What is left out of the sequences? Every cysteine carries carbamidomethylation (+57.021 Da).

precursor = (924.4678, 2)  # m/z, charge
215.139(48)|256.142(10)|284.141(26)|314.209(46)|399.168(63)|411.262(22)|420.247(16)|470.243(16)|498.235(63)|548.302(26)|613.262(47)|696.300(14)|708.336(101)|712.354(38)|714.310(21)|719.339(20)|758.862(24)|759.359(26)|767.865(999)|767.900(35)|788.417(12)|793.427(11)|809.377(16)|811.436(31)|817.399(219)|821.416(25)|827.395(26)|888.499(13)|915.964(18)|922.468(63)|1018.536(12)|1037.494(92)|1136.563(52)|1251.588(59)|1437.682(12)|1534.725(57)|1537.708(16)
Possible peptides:
1. TIVPWDVDTICQSVSK (0.99)
Chemical formula: C81H130N20O27S; Precursor mass error: +4.1 ppm; Bonds covered: 11 of 15; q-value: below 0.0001
Fragment ions:
215.139: b2
284.141: int(PW)
314.209: b3
399.168: int(PWD)
411.262: b4
420.247: y4
498.235: int(VPWD)
548.302: y5
613.262: int(PWDVD)
708.336: y6
714.310: int(PWDVDT)
719.339: y12++
758.862: y13-H2O++
759.359: y13-NH3++
767.865: y13++
793.427: b7-H2O
811.436: b7
817.399: y14++
821.416: y7
922.468: y8
1037.494: y9
1136.563: y10
1251.588: y11
1437.682: y12
1534.725: y13

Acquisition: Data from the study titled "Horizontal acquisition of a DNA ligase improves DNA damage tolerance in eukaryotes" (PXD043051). The sample was taken from Adineta vaga. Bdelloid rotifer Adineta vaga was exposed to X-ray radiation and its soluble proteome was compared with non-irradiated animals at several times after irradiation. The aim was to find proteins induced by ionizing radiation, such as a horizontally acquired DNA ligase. Recorded for this sample: material: whole animal soluble protein extract. The proteins were cleaved with trypsin. The mass spectrometer used for acquisition was timsTOF Pro.